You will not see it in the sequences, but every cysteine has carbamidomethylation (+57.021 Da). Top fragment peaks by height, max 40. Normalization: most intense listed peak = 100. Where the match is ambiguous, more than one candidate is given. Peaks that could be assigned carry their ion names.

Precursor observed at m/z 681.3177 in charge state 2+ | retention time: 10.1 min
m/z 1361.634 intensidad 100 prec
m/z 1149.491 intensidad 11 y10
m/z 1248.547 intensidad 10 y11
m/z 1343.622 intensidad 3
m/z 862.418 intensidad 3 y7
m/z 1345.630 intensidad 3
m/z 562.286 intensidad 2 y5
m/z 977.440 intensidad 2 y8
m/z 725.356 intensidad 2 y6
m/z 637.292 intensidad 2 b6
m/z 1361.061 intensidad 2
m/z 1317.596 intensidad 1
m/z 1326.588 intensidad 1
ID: IVGDDHYNTATR (prob. 99%)
Modified residues: none
Chemical formula: C57H88N18O21
Theoretical neutral mass: 1360.6371 Da
Precursor mass error: -12.0 ppm
Share of listed intensity explained: 93%
Bond coverage: 6 of 11
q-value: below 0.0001
Measured neutral mass: 1360.621 Da

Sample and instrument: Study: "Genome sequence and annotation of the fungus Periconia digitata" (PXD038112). Derived from Periconia digitata. Conditions of this sample: strain: Y3 (CNCM I-4278); material: mycelium. Peptides were produced with trypsin as the protease. Instrument | timsTOF Pro.